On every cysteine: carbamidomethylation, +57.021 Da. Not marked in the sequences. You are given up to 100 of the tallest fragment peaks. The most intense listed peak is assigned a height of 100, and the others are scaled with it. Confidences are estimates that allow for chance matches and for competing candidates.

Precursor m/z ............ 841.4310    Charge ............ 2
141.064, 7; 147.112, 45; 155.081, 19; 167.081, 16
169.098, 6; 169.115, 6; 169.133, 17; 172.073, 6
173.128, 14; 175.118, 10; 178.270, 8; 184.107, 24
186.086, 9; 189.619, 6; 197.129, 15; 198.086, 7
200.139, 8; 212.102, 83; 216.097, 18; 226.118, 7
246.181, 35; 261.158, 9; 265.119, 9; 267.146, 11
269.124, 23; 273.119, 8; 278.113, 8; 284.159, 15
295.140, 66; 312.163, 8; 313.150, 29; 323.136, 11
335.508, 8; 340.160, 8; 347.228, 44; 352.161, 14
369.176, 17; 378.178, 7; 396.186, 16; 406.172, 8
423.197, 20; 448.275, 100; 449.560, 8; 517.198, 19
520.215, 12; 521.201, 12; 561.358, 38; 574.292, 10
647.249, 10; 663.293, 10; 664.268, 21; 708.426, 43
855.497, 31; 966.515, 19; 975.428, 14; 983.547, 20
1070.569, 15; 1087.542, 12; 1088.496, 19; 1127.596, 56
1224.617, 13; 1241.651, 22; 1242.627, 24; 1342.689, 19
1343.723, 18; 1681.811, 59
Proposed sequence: AGPNTNGSQFFITTVK [99%]
Modified residues: none
Elemental formula: C75H116N20O24
Theoretical neutral mass: 1680.8471 Da
Explained intensity: 61%
Bonds covered: 12 of 15
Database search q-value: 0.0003
Source protein: Peptidyl-prolyl cis-trans isomerase (g.10035, A0A1B6G2X9)
Location: 143-158
Precursor neutral mass: 1680.847 Da
Marked peaks: 147.11 y1; 155.08 internal GP; 184.11 internal PN-CO; 198.09 internal NT-H2O; 212.10 internal PN; 216.10 internal NT; 226.12 b3; 246.18 y2; 261.16 internal FI; 267.15 internal FF-CO; 269.12 internal GPN; 273.12 internal TNG; 295.14 internal FF; 312.16 a4; 313.15 internal PNT; 323.14 b4-NH3; 340.16 b4; 347.23 y3; 423.20 b5-H2O; 448.28 y4; 561.36 y5; 708.43 y6; 855.50 y7; 983.55 y8; 1127.60 y10; 1224.62 y11-NH3; 1241.65 y11; 1342.69 y12

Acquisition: The study traces how sperm conjugation evolved across arthropods and uses comparative proteomics of spermatostyles (sperm conjugate structures) from true bugs to test for molecular convergence with beetles. Spermatostyles pooled from several males were prepared in two replicate samples per species, each split into four gel slices. Conditions of this sample: organism: Cuerna striata; material: spermatostyles (pooled from several males); extract: SDS-PAGE gel slice, in-gel tryptic digest; fraction: gel slice 3. Proteins were cut into peptides with trypsin. Mass spectrometer used: Orbitrap Fusion Lumos.